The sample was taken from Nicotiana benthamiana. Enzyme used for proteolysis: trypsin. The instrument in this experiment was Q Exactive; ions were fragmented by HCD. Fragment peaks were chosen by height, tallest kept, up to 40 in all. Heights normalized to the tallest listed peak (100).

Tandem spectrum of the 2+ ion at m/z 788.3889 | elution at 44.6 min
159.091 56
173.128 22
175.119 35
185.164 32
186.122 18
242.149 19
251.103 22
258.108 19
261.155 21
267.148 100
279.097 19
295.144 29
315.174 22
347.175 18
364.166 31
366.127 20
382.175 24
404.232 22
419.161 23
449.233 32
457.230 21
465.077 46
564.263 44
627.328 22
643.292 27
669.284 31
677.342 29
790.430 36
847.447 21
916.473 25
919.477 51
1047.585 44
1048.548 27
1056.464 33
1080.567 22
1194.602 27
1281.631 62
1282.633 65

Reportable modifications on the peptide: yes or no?
The answer is no.

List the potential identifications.
FFSFQEILDSTNK
Confidence: 0.99

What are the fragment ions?
a2 (267.148); y11+i (1282.633); y11 (1281.631); y8 (919.477); y5 (564.263); y7 (790.430); y4 (449.233); b3-H2O (364.166); y6 (677.342); b2 (295.144); y10 (1194.602); b3 (382.175); y2 (261.155); internal-QE (258.108)